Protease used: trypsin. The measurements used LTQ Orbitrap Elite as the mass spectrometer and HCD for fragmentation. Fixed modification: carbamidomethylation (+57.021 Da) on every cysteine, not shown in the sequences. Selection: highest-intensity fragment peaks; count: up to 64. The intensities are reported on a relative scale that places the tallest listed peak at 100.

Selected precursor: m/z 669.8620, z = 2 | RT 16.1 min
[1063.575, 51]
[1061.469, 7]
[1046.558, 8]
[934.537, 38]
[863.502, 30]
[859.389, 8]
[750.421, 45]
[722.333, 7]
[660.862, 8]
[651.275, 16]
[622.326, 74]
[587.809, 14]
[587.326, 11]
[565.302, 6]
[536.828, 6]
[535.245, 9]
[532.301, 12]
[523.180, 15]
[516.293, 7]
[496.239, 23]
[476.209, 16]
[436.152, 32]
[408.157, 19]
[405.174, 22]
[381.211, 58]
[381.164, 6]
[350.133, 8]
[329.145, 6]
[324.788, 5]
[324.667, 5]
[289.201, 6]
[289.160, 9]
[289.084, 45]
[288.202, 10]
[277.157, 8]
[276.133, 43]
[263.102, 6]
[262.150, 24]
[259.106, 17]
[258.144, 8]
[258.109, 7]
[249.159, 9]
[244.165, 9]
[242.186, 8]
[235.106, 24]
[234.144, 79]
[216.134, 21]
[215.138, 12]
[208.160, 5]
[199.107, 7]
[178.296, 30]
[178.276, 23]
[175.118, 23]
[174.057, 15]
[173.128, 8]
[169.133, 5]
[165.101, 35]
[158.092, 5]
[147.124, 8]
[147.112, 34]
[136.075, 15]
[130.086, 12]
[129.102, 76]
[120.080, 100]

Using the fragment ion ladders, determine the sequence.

Since the precursor at m/z 669.8620 has charge 2+, its neutral mass is 1337.709 Da.

With water plus a proton (19.018) as the starting point, the y ladder from the C-terminus reads:
y1 175.118: +156.100 = R
y2 289.160: +114.042 = N
y4 565.302: +276.142 = tentatively L/I + Y, order unknown
y5 622.326: +57.024 = G
y6 750.421: +128.095 = K
y7 863.502: +113.081 = L/I
y8 934.537: +71.035 = A
y9 1063.575: +129.038 = E
From the end of the y ladder to the whole peptide (MH+): 275.14 = tentatively F + Q, or K + M(+15.99), order unknown

Stepping through the b ions from the N-terminus, beginning from a proton (1.007):
b2 276.133: +275.126 = tentatively F + Q, or K + M(+15.99), order unknown
b3 405.174: +129.041 = E
b4 476.209: +71.035 = A

Result: [gap 275.126]EALKG[gap 276.142]NR, incomplete where a mass is shown. L = Leu or Ile.

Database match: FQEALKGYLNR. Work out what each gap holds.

The gap of 275.126 is FQ, calculated 275.127.
The gap of 276.142 is YL, calculated 276.147.
Whole peptide: calculated 1337.709 Da, measured 1337.709.

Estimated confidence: secure
Annotated peaks: y(1) 175.118 | y(2) 289.160 | y(4) 565.302 | y(5) 622.326 | y(6) 750.421 | y(7) 863.502 | y(8) 934.537 | y(9) 1063.575 | y(9) 2+ 532.301 | b(2) 276.133 | b(3) 405.174 | b(4) 476.209 | y(1)-NH3 158.092 | y(9)-NH3 1046.558 | y(10)-H2O 2+ 587.326 | y(10)-NH3 2+ 587.809 | b(2)-NH3 259.106 | internal LK 242.186 | internal QE 258.109 | internal QEA 329.145 | imm. F 120.080 | imm. Y 136.075